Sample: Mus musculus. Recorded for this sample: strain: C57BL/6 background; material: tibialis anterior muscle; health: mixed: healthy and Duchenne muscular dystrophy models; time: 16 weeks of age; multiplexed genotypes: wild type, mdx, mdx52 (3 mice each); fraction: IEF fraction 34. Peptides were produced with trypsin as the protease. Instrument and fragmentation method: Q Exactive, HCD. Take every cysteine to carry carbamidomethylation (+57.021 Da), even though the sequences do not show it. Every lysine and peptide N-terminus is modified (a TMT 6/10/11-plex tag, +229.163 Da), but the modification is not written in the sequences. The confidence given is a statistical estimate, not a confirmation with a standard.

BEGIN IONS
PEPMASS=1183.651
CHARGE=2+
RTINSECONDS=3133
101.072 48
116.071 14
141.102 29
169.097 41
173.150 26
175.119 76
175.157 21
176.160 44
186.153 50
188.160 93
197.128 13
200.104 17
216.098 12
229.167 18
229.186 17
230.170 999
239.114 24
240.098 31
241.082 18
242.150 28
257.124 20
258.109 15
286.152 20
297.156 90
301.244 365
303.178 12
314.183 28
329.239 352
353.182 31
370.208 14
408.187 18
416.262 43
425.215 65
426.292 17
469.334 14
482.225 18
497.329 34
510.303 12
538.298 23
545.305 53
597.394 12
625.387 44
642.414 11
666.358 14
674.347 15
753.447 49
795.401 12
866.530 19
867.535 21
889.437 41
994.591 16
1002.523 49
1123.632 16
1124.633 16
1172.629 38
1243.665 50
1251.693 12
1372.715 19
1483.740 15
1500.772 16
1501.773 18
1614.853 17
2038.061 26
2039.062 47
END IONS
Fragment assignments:
m/z 175.119: y1
m/z 303.178: y2
m/z 416.262: y3
m/z 545.305: y4
m/z 674.347: y5
m/z 889.437: y7
m/z 1002.523: y8
m/z 1172.629: y10
m/z 1243.665: y11
m/z 1372.715: y12
m/z 1500.772: y13
m/z 2038.061: y18
m/z 329.239: b1
m/z 426.292: b2
m/z 497.329: b3
m/z 625.387: b4
m/z 753.447: b5
m/z 866.530: b6
m/z 994.591: b7
m/z 1123.632: b8
m/z 1251.693: b10
m/z 286.152: y2-NH3
m/z 1483.740: y13-NH3
m/z 301.244: a1
m/z 469.334: a3
m/z 597.394: a4
m/z 141.102: internal-PA-CO
m/z 169.097: internal-PA
m/z 200.104: internal-AQ
m/z 216.098: internal-SQ
m/z 240.098: internal-QE-H2O
m/z 242.150: internal-QL
m/z 257.124: internal-QQ
m/z 258.109: internal-QE
m/z 297.156: internal-PAQ
m/z 370.208: internal-QQL
m/z 425.215: internal-PAQQ
m/z 538.298: internal-PAQQL
m/z 666.358: internal-PAQQLQ
m/z 101.072: immonium Q
m/z 230.170: cleaved tag
m/z 867.535: b6+i
m/z 1124.633: b8+i
m/z 1501.773: y13+i
m/z 2039.062: y18+i
Possible identities:
- VPAQQLQEAGILSQEELQR	99%
PTMs: only the fixed ones
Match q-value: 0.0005
Source protein: Plectin (Plec, Q9QXS1)
Precursor neutral mass: 2365.287 Da
Residues the ladder does not order: S13-Q14